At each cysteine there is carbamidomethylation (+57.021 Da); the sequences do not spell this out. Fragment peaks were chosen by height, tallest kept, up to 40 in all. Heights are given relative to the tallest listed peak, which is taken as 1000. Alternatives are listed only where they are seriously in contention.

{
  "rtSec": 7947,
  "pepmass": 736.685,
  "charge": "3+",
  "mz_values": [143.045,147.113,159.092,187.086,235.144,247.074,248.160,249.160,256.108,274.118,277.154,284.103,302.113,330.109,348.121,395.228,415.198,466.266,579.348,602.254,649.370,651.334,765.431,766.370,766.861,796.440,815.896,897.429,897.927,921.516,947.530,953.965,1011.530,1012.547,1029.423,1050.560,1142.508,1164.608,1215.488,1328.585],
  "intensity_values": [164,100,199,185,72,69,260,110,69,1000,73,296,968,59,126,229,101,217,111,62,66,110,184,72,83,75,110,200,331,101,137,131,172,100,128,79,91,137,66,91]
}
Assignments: y1 +K = 147.11 | y2 +T = 248.16 | y3 +F = 395.23 | y4 +A = 466.27 | y5 +L = 579.35 | y6 +W = 765.43 | y8 +GV = 921.52 | y9 +E = 1050.56 | y10 +N = 1164.61 | y11 2+ +H = 651.33 | y14 2+ +VDD = 815.90 | y15 2+ +Y = 897.43 | y16 2+ +I = 953.97 | b2 +DW = 302.11 | b3 +I = 415.20 | b2-H2O = 284.10 | a2 = 274.12 | int(IY-CO) = 249.16 | int(IY) = 277.15 | immonium W = 159.09 | y15 2+ 13C = 897.93
Rank 1: DWIYVDDHNEGVWLAFTK, very strong
PTMs: none | Molecular formula: C104H142N24O30 | Monoisotopic mass: 2207.0324 Da | Bond coverage: 13 of 17
Further peaks fit a co-eluting peptide: MDTISQFLTM[Oxidation]IR/2 at m/z 736.37, with b2 = 247.07 | b3 = 348.12 | y5 = 649.37 | y6 = 796.44 | y8 = 1011.53

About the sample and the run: Sample conditions: organism: Bdellovibrio bacteriovorus; material: cells; extract: whole cell extract; method: Q Exactive, HCD, 120 min gradient. Protease: trypsin. Acquired with HCD fragmentation.